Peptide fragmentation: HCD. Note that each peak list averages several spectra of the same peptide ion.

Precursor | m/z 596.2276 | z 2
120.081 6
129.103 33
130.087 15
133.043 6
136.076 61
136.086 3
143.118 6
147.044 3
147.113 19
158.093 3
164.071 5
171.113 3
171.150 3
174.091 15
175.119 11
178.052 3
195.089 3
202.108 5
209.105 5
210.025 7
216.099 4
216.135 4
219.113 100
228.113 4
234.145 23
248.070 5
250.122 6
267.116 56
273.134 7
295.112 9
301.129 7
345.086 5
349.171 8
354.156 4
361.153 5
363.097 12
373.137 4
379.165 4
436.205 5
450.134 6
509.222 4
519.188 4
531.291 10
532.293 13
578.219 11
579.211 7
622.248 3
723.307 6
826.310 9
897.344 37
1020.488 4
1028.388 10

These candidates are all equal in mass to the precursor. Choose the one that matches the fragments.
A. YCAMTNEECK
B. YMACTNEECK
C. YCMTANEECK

Option B, YMACTNEECK.

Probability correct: 0.99
Marked peaks:
  147.113 y1
  250.122 y2
  379.165 y3
  622.248 y5
  723.307 y6
  826.310 y7
  897.344 y8
  1028.388 y9
  295.112 b2
  129.103 y1-H2O
  130.087 y1-NH3
  361.153 y3-H2O
  267.116 a2
  373.137 int NEE
  136.076 Imm-Y